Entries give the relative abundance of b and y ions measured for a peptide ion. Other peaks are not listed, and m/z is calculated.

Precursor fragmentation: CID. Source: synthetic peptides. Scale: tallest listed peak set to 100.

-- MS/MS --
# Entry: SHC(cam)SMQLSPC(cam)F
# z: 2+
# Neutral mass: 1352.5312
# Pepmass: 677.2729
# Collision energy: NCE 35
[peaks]
	225.098   0.74 (b2)
	302.104   0.19 (b5²⁺)
	326.117   14.60 (y2)
	366.134   0.46 (b6²⁺)
	385.129   0.92 (b3)
	422.676   1.00 (b7²⁺)
	423.170   94.78 (y3)
	466.192   1.07 (b8²⁺)
	472.161   1.78 (b4)
	510.202   59.72 (y4)
	594.733   15.62 (b10²⁺)
	603.201   13.60 (b5)
	623.286   11.57 (y5)
	731.260   12.73 (b6)
	751.344   6.96 (y6)
	844.344   66.99 (b7)
	882.385   2.07 (y7)
	931.376   100.00 (b8)
	969.417   0.71 (y8)
	1028.429   3.24 (b9)
	1129.448   1.11 (y9)
	1188.459   1.01 (b10)
	1266.506   0.04 (y10)

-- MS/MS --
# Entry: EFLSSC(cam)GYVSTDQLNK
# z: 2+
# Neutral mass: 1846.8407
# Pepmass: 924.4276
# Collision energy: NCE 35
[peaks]
	261.156   0.85 (y2)
	277.118   1.56 (b2)
	374.240   3.53 (y3)
	390.202   1.95 (b3)
	477.234   1.50 (b4)
	502.298   5.40 (y4)
	534.272   0.38 (y9²⁺)
	564.266   0.98 (b5)
	617.325   10.57 (y5)
	642.798   1.81 (y11²⁺)
	686.314   2.23 (y12²⁺)
	718.373   16.21 (y6)
	724.297   2.50 (b6)
	729.830   6.97 (y13²⁺)
	781.319   1.54 (b7)
	786.372   17.07 (y14²⁺)
	805.405   100.00 (y7)
	859.906   1.21 (y15²⁺)
	904.473   44.07 (y8)
	944.382   5.81 (b8)
	1043.450   24.98 (b9)
	1067.537   11.38 (y9)
	1124.558   32.52 (y10)
	1130.482   3.94 (b10)
	1231.530   1.87 (b11)
	1284.589   22.95 (y11)
	1346.557   4.48 (b12)
	1371.621   19.95 (y12)
	1458.653   24.78 (y13)
	1474.615   3.00 (b13)
	1571.737   2.10 (y14)
	1587.700   5.78 (b14)
	1701.742   3.91 (b15)

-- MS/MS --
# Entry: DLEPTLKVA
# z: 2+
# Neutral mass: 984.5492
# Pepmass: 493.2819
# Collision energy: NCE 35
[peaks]
	189.123   5.53 (y2)
	229.118   28.61 (b2)
	266.179   0.19 (y5²⁺)
	314.705   3.92 (y6²⁺)
	317.218   4.95 (y3)
	358.161   37.50 (b3)
	379.226   6.87 (y7²⁺)
	399.224   6.45 (b7²⁺)
	430.302   1.34 (y4)
	435.768   4.60 (y8²⁺)
	448.758   25.12 (b8²⁺)
	455.214   0.71 (b4)
	531.350   1.11 (y5)
	556.261   0.48 (b5)
	628.403   100.00 (y6)
	669.345   8.87 (b6)
	757.445   17.88 (y7)
	797.440   16.15 (b7)
	870.529   0.01 (y8)
	896.509   11.23 (b8)